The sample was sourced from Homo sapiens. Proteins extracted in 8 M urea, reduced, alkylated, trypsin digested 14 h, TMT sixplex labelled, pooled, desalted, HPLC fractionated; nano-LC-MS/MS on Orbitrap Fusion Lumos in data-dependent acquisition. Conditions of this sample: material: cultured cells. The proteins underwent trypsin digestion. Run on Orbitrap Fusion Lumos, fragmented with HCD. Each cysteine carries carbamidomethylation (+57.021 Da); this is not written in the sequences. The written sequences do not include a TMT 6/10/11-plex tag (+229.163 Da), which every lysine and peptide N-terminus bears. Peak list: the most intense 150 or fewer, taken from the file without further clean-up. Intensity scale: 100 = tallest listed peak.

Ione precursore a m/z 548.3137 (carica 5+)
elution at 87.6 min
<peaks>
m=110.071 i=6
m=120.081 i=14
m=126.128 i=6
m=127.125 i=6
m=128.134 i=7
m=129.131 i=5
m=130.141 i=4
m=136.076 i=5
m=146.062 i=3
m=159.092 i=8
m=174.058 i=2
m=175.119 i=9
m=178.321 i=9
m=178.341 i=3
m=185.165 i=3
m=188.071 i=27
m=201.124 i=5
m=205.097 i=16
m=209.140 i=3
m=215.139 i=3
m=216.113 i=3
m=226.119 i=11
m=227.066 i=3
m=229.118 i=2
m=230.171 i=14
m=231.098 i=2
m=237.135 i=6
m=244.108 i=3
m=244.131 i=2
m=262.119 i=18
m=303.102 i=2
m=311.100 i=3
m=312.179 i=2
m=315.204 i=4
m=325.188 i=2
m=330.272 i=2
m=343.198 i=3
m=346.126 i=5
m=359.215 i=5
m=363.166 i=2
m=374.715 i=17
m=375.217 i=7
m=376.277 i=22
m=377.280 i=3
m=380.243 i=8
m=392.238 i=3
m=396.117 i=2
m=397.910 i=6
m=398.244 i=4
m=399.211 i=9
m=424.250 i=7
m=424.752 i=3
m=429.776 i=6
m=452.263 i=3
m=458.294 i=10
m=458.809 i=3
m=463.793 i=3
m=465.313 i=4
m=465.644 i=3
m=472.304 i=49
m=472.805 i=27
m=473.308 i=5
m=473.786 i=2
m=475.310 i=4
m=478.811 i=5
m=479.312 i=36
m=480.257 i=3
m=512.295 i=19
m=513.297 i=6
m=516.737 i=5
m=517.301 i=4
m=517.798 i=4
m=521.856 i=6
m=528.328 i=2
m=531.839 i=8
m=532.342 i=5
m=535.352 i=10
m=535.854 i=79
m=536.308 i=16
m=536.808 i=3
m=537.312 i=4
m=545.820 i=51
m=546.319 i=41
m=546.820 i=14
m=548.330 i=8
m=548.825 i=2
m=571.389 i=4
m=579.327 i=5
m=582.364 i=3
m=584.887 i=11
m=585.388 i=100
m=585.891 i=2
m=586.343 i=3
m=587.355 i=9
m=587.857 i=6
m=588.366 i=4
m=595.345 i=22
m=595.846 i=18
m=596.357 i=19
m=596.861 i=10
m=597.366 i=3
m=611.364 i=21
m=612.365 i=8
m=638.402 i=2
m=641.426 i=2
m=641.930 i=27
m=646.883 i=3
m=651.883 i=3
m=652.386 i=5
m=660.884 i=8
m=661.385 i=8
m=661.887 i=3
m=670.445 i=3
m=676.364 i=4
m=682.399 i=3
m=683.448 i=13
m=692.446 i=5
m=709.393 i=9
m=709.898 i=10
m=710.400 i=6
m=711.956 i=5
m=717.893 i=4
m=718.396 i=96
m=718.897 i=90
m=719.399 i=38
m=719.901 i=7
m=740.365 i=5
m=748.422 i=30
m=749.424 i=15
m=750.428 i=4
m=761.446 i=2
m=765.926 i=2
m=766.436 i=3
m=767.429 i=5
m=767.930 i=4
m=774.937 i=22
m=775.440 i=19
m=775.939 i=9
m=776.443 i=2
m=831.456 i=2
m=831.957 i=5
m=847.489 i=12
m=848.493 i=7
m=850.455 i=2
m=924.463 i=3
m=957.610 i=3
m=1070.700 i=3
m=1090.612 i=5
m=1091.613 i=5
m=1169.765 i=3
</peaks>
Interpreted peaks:
ion	m/z
y1	175.119
y2	312.179
y3	399.211
y4	512.295
y5	611.364
y6	748.422
y6++	374.715
y7	847.489
y7++	424.250
y8++	473.786
y9++	517.301
y10	1090.612
y11++	595.345
y12++	651.883
y13++	709.393
b1	359.215
b3	586.343
b4++	472.304
b6++	596.357
b7++	660.884
b8++	718.396
b9++	774.937
b4-NH3++	463.793
b6-H2O++	587.355
b9-H2O++	765.926
internal LS	201.124
internal VH-CO	209.140
internal VGS-H2O	226.119
internal DL	229.118
internal TE	231.098
internal VH	237.135
internal VGS	244.131
internal VGSV	343.198
internal TED	346.126
immonium H	110.071
immonium F	120.081
whole tag	230.171
reporter ion	126.128
reporter ion	127.125
reporter ion	128.134
reporter ion	129.131
reporter ion	130.141
y6++ 13C	375.217
y7++ 13C	424.752
b4++ 13C	472.805
b4++ 13C2	473.308
y4 13C	513.297
y9++ 13C	517.798
b6-H2O++ 13C	587.857
y11++ 13C	595.846
b6++ 13C	596.861
b6++ 13C2	597.366
y5 13C	612.365
b7++ 13C	661.385
b7++ 13C2	661.887
y13++ 13C	709.898
y13++ 13C2	710.400
b8++ 13C	718.897
b8++ 13C2	719.399
b8++ 13C3	719.901
y6 13C	749.424
y6 13C2	750.428
b9++ 13C	775.440
b9++ 13C2	775.939
b9++ 13C3	776.443
y7 13C	848.493
y10 13C	1091.613
Candidates, best first:
- EVQKFTEDLVGSVVHVLSHR (0.99)
Mods: only the fixed ones | Precursor mass error: -0.3 ppm | Bond coverage: 17 of 19 | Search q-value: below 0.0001 | From protein: MTOR-associated protein MEAK7 (MEAK7, Q6P9B6) | Protein positions: 125-144 | Organism: Homo sapiens | Stretches of unproven order: V2-Q3, F5-T6